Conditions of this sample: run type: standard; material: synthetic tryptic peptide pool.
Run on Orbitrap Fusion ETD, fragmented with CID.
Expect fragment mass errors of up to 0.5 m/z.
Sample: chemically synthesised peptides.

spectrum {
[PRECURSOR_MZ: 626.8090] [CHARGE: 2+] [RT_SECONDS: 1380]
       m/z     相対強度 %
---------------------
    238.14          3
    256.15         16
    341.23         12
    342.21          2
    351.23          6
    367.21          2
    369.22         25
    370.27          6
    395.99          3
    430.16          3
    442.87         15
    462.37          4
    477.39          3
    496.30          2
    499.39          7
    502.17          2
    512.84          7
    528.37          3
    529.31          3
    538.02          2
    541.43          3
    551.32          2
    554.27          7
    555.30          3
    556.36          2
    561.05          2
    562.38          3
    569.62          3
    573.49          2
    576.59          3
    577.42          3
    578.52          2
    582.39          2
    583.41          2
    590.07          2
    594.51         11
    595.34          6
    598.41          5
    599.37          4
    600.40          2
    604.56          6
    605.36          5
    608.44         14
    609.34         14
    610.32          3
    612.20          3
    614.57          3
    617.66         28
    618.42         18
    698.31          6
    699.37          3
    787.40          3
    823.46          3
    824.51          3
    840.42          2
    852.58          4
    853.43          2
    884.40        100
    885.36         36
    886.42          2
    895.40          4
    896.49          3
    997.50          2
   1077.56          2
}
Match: SPALPGGRSPGPC[Carbamidomethyl]
Confidence: secure
Modified residues: carbamidomethylation on C13
Monoisotopic mass: 1251.6030 Da
Precursor error: +0.4 ppm
Share of listed intensity explained: 55%
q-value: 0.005
Peptide ends: one end was not made by the enzyme
Matched peaks: {"y9": 884.40, "y9 iso1": 885.36, "precursor-H2O^2+": 617.66, "b4": 369.22, "b3": 256.15, "y9^2+": 442.87, "a4": 341.23, "b4-H2O": 351.23, "b4 iso1": 370.27, "b7-H2O": 562.38, "b3-H2O": 238.14, "b9": 823.46, "y4": 430.16, "y8": 787.40}